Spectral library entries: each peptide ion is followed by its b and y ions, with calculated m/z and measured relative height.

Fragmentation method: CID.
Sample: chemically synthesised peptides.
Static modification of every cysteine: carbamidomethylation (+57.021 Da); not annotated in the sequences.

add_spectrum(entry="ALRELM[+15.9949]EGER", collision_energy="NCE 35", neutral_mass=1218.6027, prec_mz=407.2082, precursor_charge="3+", msms=[
    (175.119,4.25,"y1"),
    (185.128,7.45,"b2"),
    (292.182,4.25,"b5^2"),
    (304.162,3.19,"y2"),
    (319.134,10.64,"y5^2"),
    (341.230,3.19,"b3"),
    (361.183,28.74,"y3"),
    (365.699,27.66,"b6^2"),
    (375.676,5.32,"y6^2"),
    (430.221,9.58,"b7^2"),
    (458.731,22.34,"b8^2"),
    (470.272,5.32,"b4"),
    (490.226,53.17,"y4"),
    (518.248,57.47,"y8^2"),
    (523.253,100.00,"b9^2"),
    (574.790,23.40,"y9^2"),
    (583.356,15.95,"b5"),
    (637.261,7.45,"y5"),
    (730.392,3.19,"b6")
])

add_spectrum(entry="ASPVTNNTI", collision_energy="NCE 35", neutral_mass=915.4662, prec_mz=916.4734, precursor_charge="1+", msms=[
    (456.245,1.00,"b5"),
    (461.235,2.00,"y4"),
    (562.283,20.00,"y5"),
    (570.288,5.00,"b6"),
    (684.331,11.00,"b7"),
    (758.404,100.00,"y7"),
    (785.379,17.00,"b8"),
    (845.436,1.00,"y8")
])

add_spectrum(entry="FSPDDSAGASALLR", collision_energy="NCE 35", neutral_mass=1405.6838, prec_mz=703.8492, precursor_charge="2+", msms=[
    (401.287,1.00,"y3"),
    (472.324,2.00,"y4"),
    (559.356,5.00,"y5"),
    (562.214,2.00,"b5"),
    (586.799,100.00,"y12^2"),
    (630.393,5.00,"y6"),
    (649.246,1.00,"b6"),
    (687.415,10.00,"y7"),
    (720.284,2.00,"b7"),
    (758.452,4.00,"y8"),
    (845.484,5.00,"y9"),
    (848.342,2.00,"b9"),
    (960.511,2.00,"y10"),
    (1172.591,4.00,"y12")
])

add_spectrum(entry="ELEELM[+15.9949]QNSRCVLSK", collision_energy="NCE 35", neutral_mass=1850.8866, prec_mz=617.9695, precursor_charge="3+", msms=[
    (234.145,6.00,"y2"),
    (243.134,3.00,"b2"),
    (347.229,5.00,"y3"),
    (372.177,4.00,"b3"),
    (381.718,3.00,"y6^2"),
    (425.234,10.00,"y7^2"),
    (446.297,2.00,"y4"),
    (482.256,11.00,"y8^2"),
    (501.219,2.00,"b4"),
    (546.285,42.99,"y9^2"),
    (606.328,56.98,"y5"),
    (676.345,100.00,"y11^2"),
    (740.866,87.99,"y12^2"),
    (805.387,38.99,"y13^2"),
    (861.929,1.00,"y14^2"),
    (889.397,2.00,"b7")
])

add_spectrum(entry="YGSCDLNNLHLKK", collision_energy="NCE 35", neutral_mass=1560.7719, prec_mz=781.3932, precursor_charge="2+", msms=[
    (275.208,15.22,"y2"),
    (308.124,8.70,"b3"),
    (376.742,6.52,"y6^2"),
    (388.292,32.62,"y3"),
    (433.764,2.17,"y7^2"),
    (468.155,14.14,"b4"),
    (490.306,4.35,"y8^2"),
    (525.351,53.27,"y4"),
    (547.819,6.52,"y9^2"),
    (583.182,46.73,"b5"),
    (587.751,18.48,"b10^2"),
    (627.835,38.04,"y10^2"),
    (638.435,32.62,"y5"),
    (644.293,17.40,"b11^2"),
    (671.351,86.96,"y11^2"),
    (696.266,28.27,"b6"),
    (699.862,66.31,"y12^2"),
    (708.340,88.04,"b12^2"),
    (752.478,100.00,"y6"),
    (810.309,14.14,"b7"),
    (866.521,60.89,"y7"),
    (924.352,14.14,"b8"),
    (979.605,84.77,"y8"),
    (1037.436,21.74,"b9"),
    (1094.632,39.14,"y9"),
    (1174.495,70.65,"b10"),
    (1254.662,9.78,"y10"),
    (1287.579,95.65,"b11"),
    (1341.694,4.35,"y11"),
    (1398.716,7.61,"y12"),
    (1415.674,45.65,"b12")
])

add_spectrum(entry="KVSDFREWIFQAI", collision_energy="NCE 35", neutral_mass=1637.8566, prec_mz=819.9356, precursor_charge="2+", msms=[
    (331.198,3.00,"y3"),
    (430.230,13.00,"b4"),
    (478.266,6.00,"y4"),
    (577.298,1.00,"b5"),
    (581.306,4.00,"b9^2"),
    (591.350,3.00,"y5"),
    (605.324,3.00,"y9^2"),
    (654.840,7.00,"b10^2"),
    (662.838,5.00,"y10^2"),
    (706.354,1.00,"y11^2"),
    (718.870,37.01,"b11^2"),
    (733.399,7.00,"b6"),
    (754.388,100.00,"b12^2"),
    (755.888,22.00,"y12^2"),
    (777.429,3.00,"y6"),
    (862.442,7.00,"b7"),
    (1048.521,13.00,"b8"),
    (1062.573,4.00,"y8"),
    (1161.605,35.01,"b9"),
    (1209.641,24.00,"y9"),
    (1308.674,18.01,"b10"),
    (1324.668,2.00,"y10"),
    (1411.700,11.00,"y11"),
    (1436.732,1.00,"b11"),
    (1510.769,4.00,"y12")
])

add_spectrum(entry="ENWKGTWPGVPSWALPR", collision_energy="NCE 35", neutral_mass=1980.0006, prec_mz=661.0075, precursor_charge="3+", msms=[
    (244.093,2.00,"b2"),
    (272.172,5.00,"y2"),
    (385.256,6.00,"y3"),
    (413.732,83.01,"y7^2"),
    (456.293,12.00,"y4"),
    (463.266,3.00,"y8^2"),
    (491.777,2.00,"y9^2"),
    (500.238,2.00,"b8^2"),
    (528.749,5.00,"b9^2"),
    (540.303,34.01,"y10^2"),
    (558.267,3.00,"b4"),
    (578.283,81.01,"b10^2"),
    (615.289,4.00,"b5"),
    (626.809,6.00,"b11^2"),
    (633.343,15.00,"y11^2"),
    (642.372,48.00,"y5"),
    (670.325,2.00,"b12^2"),
    (712.378,3.00,"y13^2"),
    (716.336,3.00,"b6"),
    (729.404,8.00,"y6"),
    (763.365,5.00,"b13^2"),
    (776.425,3.00,"y14^2"),
    (798.883,4.00,"b14^2"),
    (826.457,100.00,"y7"),
    (855.425,10.00,"b15^2"),
    (869.465,5.00,"y15^2"),
    (902.416,13.00,"b7"),
    (903.952,8.00,"b16^2"),
    (925.525,2.00,"y8"),
    (926.486,3.00,"y16^2"),
    (982.547,2.00,"y9"),
    (1056.490,4.00,"b9"),
    (1079.600,1.00,"y10"),
    (1155.558,26.00,"b10")
])

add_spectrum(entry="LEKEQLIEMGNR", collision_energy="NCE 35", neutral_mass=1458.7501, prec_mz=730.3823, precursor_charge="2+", msms=[
    (243.134,7.14,"b2"),
    (289.162,7.14,"y2"),
    (346.183,19.04,"y3"),
    (371.229,9.52,"b3"),
    (416.721,2.38,"y7^2"),
    (477.224,57.13,"y4"),
    (480.750,2.38,"y8^2"),
    (492.274,2.38,"b8^2"),
    (500.271,35.72,"b4"),
    (545.271,2.38,"y9^2"),
    (557.794,4.76,"b9^2"),
    (586.305,4.76,"b10^2"),
    (606.266,100.00,"y5"),
    (609.319,95.21,"y10^2"),
    (628.330,19.04,"b5"),
    (643.326,7.14,"b11^2"),
    (673.840,26.20,"y11^2"),
    (719.350,83.35,"y6"),
    (741.414,19.04,"b6"),
    (832.435,57.13,"y7"),
    (854.498,45.24,"b7"),
    (960.493,71.44,"y8"),
    (983.541,26.20,"b8"),
    (1089.536,71.44,"y9"),
    (1114.581,14.28,"b9"),
    (1171.603,35.72,"b10"),
    (1217.631,9.52,"y10"),
    (1285.646,9.52,"b11")
])

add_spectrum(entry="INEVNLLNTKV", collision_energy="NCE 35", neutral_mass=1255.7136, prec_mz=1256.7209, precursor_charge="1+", msms=[
    (357.177,2.00,"b3"),
    (456.245,9.00,"b4"),
    (461.272,41.99,"y4"),
    (570.288,37.01,"b5"),
    (574.356,54.00,"y5"),
    (683.372,79.98,"b6"),
    (687.440,33.01,"y6"),
    (796.456,100.00,"b7"),
    (801.483,64.01,"y7"),
    (900.551,58.98,"y8"),
    (910.499,60.99,"b8"),
    (1011.547,95.02,"b9"),
    (1029.594,31.01,"y9"),
    (1139.642,40.99,"b10"),
    (1143.637,13.00,"y10")
])

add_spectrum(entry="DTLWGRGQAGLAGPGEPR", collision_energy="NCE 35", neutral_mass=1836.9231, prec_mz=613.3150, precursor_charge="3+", msms=[
    (175.119,2.00,"y1"),
    (272.172,48.00,"y2"),
    (278.148,21.00,"y5^2"),
    (306.659,5.00,"y6^2"),
    (330.166,1.00,"b3"),
    (342.177,6.00,"y7^2"),
    (398.719,4.00,"y8^2"),
    (401.214,10.00,"y3"),
    (427.230,5.00,"y9^2"),
    (458.236,13.00,"y4"),
    (462.749,3.00,"y10^2"),
    (493.246,6.00,"b9^2"),
    (516.245,6.00,"b4"),
    (521.757,7.00,"b10^2"),
    (555.289,87.01,"y5"),
    (578.299,100.00,"b11^2"),
    (633.339,18.01,"y13^2"),
    (642.328,99.02,"b13^2"),
    (661.850,22.00,"y14^2"),
    (683.347,41.99,"y7"),
    (690.855,2.00,"b14^2"),
    (719.365,14.00,"b15^2"),
    (729.368,2.00,"b6"),
    (754.889,30.00,"y15^2"),
    (783.887,35.01,"b16^2"),
    (786.389,1.00,"b7"),
    (796.431,3.00,"y8"),
    (811.432,7.00,"y16^2"),
    (832.413,1.00,"b17^2"),
    (853.453,8.00,"y9"),
    (914.448,3.00,"b8"),
    (924.490,3.00,"y10"),
    (985.485,4.00,"b9"),
    (1042.506,3.00,"b10"),
    (1155.591,6.00,"b11"),
    (1226.628,5.00,"b12"),
    (1283.649,10.00,"b13")
])

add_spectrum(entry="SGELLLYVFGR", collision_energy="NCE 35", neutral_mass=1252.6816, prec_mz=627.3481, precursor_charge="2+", msms=[
    (232.140,15.00,"y2"),
    (274.103,6.00,"b3"),
    (379.209,46.00,"y3"),
    (387.187,15.00,"b4"),
    (478.277,49.00,"y4"),
    (490.800,6.00,"y8^2"),
    (500.271,49.00,"b5"),
    (555.321,15.00,"y9^2"),
    (583.832,8.00,"y10^2"),
    (613.356,66.02,"b6"),
    (641.341,100.00,"y5"),
    (754.425,99.02,"y6"),
    (776.419,35.01,"b7"),
    (867.509,36.01,"y7"),
    (875.487,42.99,"b8"),
    (980.593,11.00,"y8"),
    (1022.556,34.01,"b9"),
    (1079.577,6.00,"b10")
])

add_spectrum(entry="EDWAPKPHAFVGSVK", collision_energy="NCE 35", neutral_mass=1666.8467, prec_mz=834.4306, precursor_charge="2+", msms=[
    (390.235,4.00,"y4"),
    (412.701,6.00,"b7^2"),
    (431.156,6.00,"b3"),
    (471.264,6.00,"y9^2"),
    (489.303,3.00,"y5"),
    (502.193,7.00,"b4"),
    (535.311,1.00,"y10^2"),
    (583.838,34.01,"y11^2"),
    (590.283,3.00,"b10^2"),
    (619.356,12.00,"y12^2"),
    (636.372,5.00,"y6"),
    (639.817,3.00,"b11^2"),
    (668.328,2.00,"b12^2"),
    (707.409,7.00,"y7"),
    (712.396,100.00,"y13^2"),
    (761.378,6.00,"b14^2"),
    (769.909,18.01,"y14^2"),
    (844.468,2.00,"y8"),
    (941.520,56.98,"y9"),
    (961.453,2.00,"b8"),
    (1032.490,1.00,"b9"),
    (1069.615,3.00,"y10"),
    (1166.668,58.01,"y11"),
    (1179.558,3.00,"b10"),
    (1237.705,5.00,"y12"),
    (1278.627,6.00,"b11"),
    (1335.648,1.00,"b12"),
    (1422.680,1.00,"b13"),
    (1521.749,2.00,"b14")
])